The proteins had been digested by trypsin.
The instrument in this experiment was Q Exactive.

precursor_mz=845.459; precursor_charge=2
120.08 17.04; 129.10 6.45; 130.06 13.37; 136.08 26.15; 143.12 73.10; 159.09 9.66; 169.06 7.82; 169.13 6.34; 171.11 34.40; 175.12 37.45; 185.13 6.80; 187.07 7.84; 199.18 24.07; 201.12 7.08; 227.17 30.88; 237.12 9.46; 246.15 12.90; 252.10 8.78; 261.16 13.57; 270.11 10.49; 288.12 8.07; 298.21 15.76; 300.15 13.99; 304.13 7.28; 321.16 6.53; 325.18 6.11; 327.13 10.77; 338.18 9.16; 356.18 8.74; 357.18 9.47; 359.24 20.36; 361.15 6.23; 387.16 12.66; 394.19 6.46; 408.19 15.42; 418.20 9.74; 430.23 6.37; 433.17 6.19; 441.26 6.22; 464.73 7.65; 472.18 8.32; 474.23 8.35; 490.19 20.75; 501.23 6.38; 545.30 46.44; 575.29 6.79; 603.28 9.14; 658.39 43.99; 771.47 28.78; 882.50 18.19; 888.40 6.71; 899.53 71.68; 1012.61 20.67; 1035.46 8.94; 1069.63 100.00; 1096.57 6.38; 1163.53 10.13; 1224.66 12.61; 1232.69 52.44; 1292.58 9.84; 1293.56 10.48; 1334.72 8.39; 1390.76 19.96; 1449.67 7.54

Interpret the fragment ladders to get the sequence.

Precursor m/z = 845.459, charge = 2+, neutral mass = 1688.903 Da.

Reading from the C-terminal end, the y series starts at water plus a proton (19.018):
y1 175.12: +156.10 = R
y2 246.15: +71.03 = A
y3 359.24: +113.09 = L/I
y ion 545.30: +186.06 = a gap that fits W, or A + D, or E + G (order open)
y ion 658.39: +113.09 = L/I
y ion 771.47: +113.08 = L/I
y ion 899.53: +128.06 = Q
y ion 1012.61: +113.08 = L/I
y ion 1069.63: +57.02 = G
y ion 1232.69: +163.06 = Y
y ion 1390.76: +158.07 = a gap that fits A + S, or G + T (order open)
Difference between MH+ and the last y ion: 299.15 = a gap that fits L/I + W (order open)

b series, N-terminal residue first, counted from a proton (1.007):
b2 171.11: +170.10 = a gap that fits A + V, or G + L/I (order open)
b3 300.15: +129.04 = E
b4 357.18: +57.03 = G

Joining the ladders at b 357.18 and y 1232.69: 101.05 = T

These steps get as far as {170.10}EGTYGLQLL{186.06}LAR, leaving the gaps open. Each L may be isoleucine.

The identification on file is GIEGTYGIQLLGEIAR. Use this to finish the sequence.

170.10: GI, 170.106 by calculation
186.06: GE, 186.064 by calculation
Peptide mass: 1688.910 Da (calculated).

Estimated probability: 99%
Assigned peaks:
* 1069.63 = y10
* 143.12 = a2
* 899.53 = y8
* 1232.69 = y11
* 545.30 = y5
* 658.39 = y6
* 175.12 = y1
* 171.11 = b2
* 227.17 = int. LL
* 771.47 = y7
* 136.08 = Imm-Y
* 199.18 = int. LL-CO
* 1012.61 = y9
* 359.24 = y3
* 1390.76 = y13
* 882.50 = y8-NH3
* 300.15 = b3
* 246.15 = y2
* 270.11 = int. EGT-H2O
* 357.18 = b4
* 288.12 = int. EGT
* 187.07 = int. EG
* 169.06 = int. EG-H2O
* 185.13 = int. IA
* 441.26 = y8-H2O²⁺